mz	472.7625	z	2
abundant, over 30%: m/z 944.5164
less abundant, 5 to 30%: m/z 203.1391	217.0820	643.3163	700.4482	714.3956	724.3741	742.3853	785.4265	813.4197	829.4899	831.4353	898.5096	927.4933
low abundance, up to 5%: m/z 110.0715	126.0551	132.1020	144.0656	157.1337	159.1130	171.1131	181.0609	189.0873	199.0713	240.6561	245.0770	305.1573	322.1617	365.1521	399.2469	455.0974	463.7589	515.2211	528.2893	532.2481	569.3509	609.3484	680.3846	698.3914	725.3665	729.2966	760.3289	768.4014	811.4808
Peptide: DENRKVAL, probability 99%
Modifications: none; Formula: C39H69N13O14; Precursor error: +1.9 ppm; Cleavages seen: 6 of 7; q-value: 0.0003; Source protein: Modulator of apoptosis 1 (MOAP1, Q96BY2); Protein positions: 59-66
Marked peaks: y1 at 132.1020, y2 at 203.1391, y6 at 700.4482, y7 at 829.4899, b2 at 245.0770, b4 at 515.2211, b5 at 643.3163, b5 2+ at 322.1617, b6 at 742.3853, b7 at 813.4197, y7-H2O at 811.4808, b6-H2O at 724.3741, a2 at 217.0820, a7 at 785.4265, parent-H2O 2+ at 463.7589, parent at 944.5164, internal NRK at 399.2469, internal ENRK at 528.2893

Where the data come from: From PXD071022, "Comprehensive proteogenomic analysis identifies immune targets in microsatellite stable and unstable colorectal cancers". Sample source (organism): Homo sapiens. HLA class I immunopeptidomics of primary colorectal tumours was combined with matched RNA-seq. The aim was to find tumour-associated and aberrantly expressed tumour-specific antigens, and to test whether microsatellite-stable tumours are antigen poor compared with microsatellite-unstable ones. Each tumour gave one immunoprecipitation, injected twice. The sample: material: primary tumor tissue (large intestine); clinical group: colorectal adenocarcinoma; extract: HLA class I peptides (W6/32 immunoprecipitation). The peptides under study were measured in the absence of a protease digestion step. Spectra were acquired on Orbitrap Ascend.